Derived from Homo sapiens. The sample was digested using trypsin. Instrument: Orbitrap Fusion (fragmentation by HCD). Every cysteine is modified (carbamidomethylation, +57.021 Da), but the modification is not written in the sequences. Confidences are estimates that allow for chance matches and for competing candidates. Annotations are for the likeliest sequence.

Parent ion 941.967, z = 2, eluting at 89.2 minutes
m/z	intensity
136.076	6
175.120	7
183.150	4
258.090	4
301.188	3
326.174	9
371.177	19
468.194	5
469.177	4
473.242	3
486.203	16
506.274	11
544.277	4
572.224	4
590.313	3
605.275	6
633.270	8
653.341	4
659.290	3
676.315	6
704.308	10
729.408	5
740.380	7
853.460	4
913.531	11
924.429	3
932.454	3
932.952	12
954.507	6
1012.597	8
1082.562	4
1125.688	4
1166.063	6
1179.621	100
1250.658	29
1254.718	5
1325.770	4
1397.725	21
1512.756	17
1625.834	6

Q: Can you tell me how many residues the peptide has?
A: It contains 16 residues.

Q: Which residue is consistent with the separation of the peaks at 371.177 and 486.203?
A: That is a gap of 115.026, so it matches aspartate (D) (residue mass 115.027).

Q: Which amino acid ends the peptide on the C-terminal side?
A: Arginine, R.

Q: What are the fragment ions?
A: 136.076 is Imm-Y, 175.120 is y1, 258.090 is b2, 326.174 is int(PLD), 371.177 is b3, 468.194 is b4-18, 473.242 is int(PLDF), 486.203 is b4, 506.274 is y4, 544.277 is int(PLDFA), 590.313 is y10^2, 605.275 is a5, 633.270 is b5, 653.341 is y5, 676.315 is a6, 704.308 is b6, 740.380 is y6, 853.460 is y7, 932.952 is prec-18^2, 954.507 is y8, 1082.562 is y9, 1179.621 is y10, 1250.658 is y11, 1397.725 is y12, 1512.756 is y13, 1625.834 is y14

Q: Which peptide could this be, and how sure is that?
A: CPLDFAPQTLSFPYAR
Est. probability: 99%

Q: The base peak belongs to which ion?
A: Peak m/z 1179.621 -> y10: the last 10 residues (PQTLSFPYAR), charge 1+.

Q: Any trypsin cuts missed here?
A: No site was missed.

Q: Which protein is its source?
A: Uncharacterized protein C15orf39 (C15orf39, Q6ZRI6), residues 367 to 382.

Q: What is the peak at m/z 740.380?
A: m/z 740.380, ion y6, the last 6 residues (SFPYAR), charge 1+.